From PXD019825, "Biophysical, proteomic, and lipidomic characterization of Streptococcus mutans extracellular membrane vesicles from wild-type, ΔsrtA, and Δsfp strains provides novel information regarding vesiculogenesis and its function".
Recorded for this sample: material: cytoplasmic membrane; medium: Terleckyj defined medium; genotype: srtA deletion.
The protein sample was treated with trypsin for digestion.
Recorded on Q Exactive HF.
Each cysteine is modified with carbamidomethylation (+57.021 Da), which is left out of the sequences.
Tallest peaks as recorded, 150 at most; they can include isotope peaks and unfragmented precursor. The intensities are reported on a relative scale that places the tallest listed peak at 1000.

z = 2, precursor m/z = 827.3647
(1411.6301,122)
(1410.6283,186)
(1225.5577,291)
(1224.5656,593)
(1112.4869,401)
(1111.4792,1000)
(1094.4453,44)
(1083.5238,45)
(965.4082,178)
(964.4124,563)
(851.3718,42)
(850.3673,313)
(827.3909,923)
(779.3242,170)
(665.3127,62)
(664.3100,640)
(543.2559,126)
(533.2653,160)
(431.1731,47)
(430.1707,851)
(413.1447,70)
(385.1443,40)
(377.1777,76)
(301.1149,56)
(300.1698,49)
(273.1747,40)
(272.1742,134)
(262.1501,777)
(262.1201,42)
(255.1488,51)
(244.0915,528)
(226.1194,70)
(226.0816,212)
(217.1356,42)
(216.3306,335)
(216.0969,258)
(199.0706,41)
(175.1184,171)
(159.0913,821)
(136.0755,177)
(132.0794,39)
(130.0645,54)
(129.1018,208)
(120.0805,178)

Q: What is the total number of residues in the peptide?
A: Length: 14 residues.

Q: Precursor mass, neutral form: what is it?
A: The m/z less the proton mass (1.00728), all multiplied by 2, is 1652.715 Da.

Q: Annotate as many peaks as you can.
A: imm(F) at 120.08, imm(W) at 159.09, y1 at 175.12, a2 at 216.10, b2-H2O at 226.08, b2 at 244.09, int FN at 262.12, y2 at 262.15, int WL-CO at 272.17, int WL-CO M+1 at 273.17, int WL at 300.17, int NAD at 301.11, y3 at 377.18, b3-NH3 at 413.14, b3 at 430.17, b3 M+1 at 431.17, y5 at 533.27, b4 at 543.26, y6 at 664.31, y6 M+1 at 665.31, y7 at 779.32, y8 at 850.37, y8 M+1 at 851.37, y9 at 964.41, y9 M+1 at 965.41, y10-NH3 at 1094.45, y10 at 1111.48, y10 M+1 at 1112.49, y11 at 1224.57, y12 at 1410.63, y12 M+1 at 1411.63

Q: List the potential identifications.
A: {"NEWLFNADMGVDSR": "high, 90%"}

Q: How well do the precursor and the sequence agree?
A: We calculate m/z 827.3699, so the error is -6.3 ppm.

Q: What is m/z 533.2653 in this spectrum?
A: At m/z 533.2653: y5, corresponding to the last 5 residues (GVDSR), charge 1+.